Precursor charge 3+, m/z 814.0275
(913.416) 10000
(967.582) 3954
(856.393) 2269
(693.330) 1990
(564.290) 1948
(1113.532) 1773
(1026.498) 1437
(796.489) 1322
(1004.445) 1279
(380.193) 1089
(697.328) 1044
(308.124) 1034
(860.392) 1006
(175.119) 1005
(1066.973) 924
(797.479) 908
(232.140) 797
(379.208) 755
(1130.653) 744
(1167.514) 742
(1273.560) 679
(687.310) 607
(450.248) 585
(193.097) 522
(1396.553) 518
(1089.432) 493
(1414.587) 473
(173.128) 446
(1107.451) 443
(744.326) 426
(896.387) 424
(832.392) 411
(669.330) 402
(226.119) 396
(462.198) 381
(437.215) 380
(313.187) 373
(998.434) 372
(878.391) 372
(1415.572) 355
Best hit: SGYPGPQGPYYC[Carbamidomethyl]SIGYENAFGR - 99%
Monoisotopic mass: 2439.0590 Da; Matched intensity: 70%; Backbone bonds with an ion: 16 of 21; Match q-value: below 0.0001; Observed mass: 2439.061 Da
Peaks accounted for: 175.119 [y1], 232.140 [y2], 379.208 [y3], 450.248 [y4], 564.290 [y5], 693.330 [y6], 856.393 [y7], 913.416 [y8], 1026.498 [y9], 1113.532 [y10], 1273.560 [y11], 1066.973 [y19++], 308.124 [b3], 462.198 [b5], 687.310 [b7], 744.326 [b8], 1004.445 [b10], 1167.514 [b11], 896.387 [y8-NH3], 1396.553 [b13-H2O], 226.119 [int(PQ)], 380.193 [int(PGPQ)], 437.215 [int(PGPQG)]

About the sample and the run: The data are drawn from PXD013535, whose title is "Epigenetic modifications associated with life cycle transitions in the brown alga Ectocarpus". Origin (species): Ectocarpus siliculosus. Recorded for this sample: strain: Ec32; material: histones from isolated nuclei; extract: acid-extracted histones, SDS-PAGE gel band, protease digest. The proteins underwent trypsin digestion. The mass spectrometer used was Q Exactive HF-X, with HCD as the fragmentation method.